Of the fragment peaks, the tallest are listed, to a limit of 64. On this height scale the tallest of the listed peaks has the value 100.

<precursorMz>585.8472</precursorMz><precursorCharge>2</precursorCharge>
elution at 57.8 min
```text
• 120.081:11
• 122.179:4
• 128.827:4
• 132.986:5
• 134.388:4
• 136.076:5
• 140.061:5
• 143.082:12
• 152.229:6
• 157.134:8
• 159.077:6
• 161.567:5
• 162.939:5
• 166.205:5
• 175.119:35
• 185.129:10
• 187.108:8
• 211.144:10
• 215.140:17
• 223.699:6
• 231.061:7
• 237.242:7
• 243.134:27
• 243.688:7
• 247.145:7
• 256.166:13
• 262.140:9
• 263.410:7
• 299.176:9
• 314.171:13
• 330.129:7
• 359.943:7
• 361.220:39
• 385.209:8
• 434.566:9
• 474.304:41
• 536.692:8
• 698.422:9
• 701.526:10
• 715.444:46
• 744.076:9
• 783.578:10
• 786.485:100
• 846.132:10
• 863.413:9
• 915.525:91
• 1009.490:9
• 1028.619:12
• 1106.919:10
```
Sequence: AALEAQLISVR
Conf.: firm
Close rivals: none in contention
Modified residues: none
Chemical formula: C51H91N15O16
Theoretical neutral mass: 1169.6768 Da
Intensity explained: 68%
Cleavages seen: 7 of 10
Organism: Candidatus Thiodictyon
Observed mass: 1169.680 Da
Stretches of unproven order: Q6-L7, S9-V10
Matched peaks: 175.12 [y1], 361.22 [y3], 474.30 [y4], 715.44 [y6], 786.49 [y7], 915.53 [y8], 1028.62 [y9], 143.08 [b2], 256.17 [b3], 385.21 [b4], 698.42 [y6-NH3], 157.13 [int AL-CO], 185.13 [int AL], 187.11 [int SV], 215.14 [int LE-CO], 243.13 [int LE], 314.17 [int ALE]

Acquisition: The sample analysed here came from Candidatus Thiodictyon syntrophicum str. Cad16. Purple sulfur bacterium str. Cad16T cultures were incubated in dialysis bags in the Lake Cadagno chemocline for three months. Samples were taken during day (light) and night (dark) to compare the proteome by label-free quantitative proteomics. Sample details: strain: Cad16T; genome: GCA_002813775.1; material: cells from in situ dialysis bag culture; medium: autotrophic Pfennig's medium II; setting: Lake Cadagno chemocline, in situ. The protease used was trypsin. Spectra were acquired by HCD fragmentation; the instrument was Q Exactive.